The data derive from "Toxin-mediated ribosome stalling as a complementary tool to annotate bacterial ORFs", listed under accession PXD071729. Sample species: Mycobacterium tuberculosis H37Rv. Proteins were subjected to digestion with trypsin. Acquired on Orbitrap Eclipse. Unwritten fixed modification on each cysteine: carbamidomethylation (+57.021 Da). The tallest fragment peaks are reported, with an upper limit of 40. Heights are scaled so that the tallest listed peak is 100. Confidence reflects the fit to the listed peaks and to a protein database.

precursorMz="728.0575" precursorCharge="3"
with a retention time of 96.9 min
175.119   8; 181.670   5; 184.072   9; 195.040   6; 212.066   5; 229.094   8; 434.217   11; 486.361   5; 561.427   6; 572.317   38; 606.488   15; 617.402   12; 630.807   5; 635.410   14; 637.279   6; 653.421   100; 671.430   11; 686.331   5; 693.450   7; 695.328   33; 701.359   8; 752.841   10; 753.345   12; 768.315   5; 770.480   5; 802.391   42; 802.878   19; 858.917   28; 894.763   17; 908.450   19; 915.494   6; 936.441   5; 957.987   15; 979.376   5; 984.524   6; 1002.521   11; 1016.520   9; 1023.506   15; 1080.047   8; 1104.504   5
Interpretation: QSPTKPIWELSLTEPGSGVR
How sure: high
Calculated mass: 2181.1430 Da; Precursor error: +3.5 ppm; From protein: p-hydroxybenzoic acid--AMP ligase FadD22 (fadD22, P9WQ61); Protein positions: 489-508; Protein's organism: Mycobacterium tuberculosis; Neutral mass: 2181.151 Da; Residues the ladder does not order: Q1-L10, L12-T13, P15-V19
What each peak is: y1 at 175.119, y6 at 572.317, y7 at 701.359, y9 at 915.494, y10-H2O at 984.524, y10 at 1002.521